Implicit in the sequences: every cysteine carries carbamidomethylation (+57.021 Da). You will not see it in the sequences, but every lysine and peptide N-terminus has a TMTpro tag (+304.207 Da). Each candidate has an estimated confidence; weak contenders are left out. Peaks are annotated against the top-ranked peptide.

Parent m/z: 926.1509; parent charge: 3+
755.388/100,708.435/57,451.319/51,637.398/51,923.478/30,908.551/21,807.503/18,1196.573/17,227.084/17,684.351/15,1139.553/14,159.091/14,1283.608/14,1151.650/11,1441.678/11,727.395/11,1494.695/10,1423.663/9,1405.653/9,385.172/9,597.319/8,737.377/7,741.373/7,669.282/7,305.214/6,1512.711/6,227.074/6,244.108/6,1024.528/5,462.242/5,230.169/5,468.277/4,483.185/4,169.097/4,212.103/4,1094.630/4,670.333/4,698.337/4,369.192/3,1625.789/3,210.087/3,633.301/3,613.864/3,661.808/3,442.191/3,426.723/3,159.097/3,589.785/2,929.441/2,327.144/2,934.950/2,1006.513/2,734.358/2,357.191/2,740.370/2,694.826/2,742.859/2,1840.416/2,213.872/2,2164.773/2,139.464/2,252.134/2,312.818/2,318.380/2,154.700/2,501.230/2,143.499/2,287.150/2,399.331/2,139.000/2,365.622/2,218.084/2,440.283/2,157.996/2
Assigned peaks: none
Peptide: not identified
Measured neutral mass: 2775.431 Da

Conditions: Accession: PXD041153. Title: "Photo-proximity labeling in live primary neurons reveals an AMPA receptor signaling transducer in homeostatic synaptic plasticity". Sample: Rattus norvegicus. Antibody-directed photo-proximity biotinylation in live neurons, streptavidin enrichment, digestion, TMT labelling and fractionation; nanoLC C18 120 min gradient on Orbitrap Exploris 480 with FAIMS (-50/-57/-64 V), positive DDA, HCD. Recorded for this sample: material: primary neurons. Digested with trypsin. Measured on Orbitrap Exploris 480. Multiply charged fragments may be listed at their singly charged m/z, since the data were charge-deconvoluted.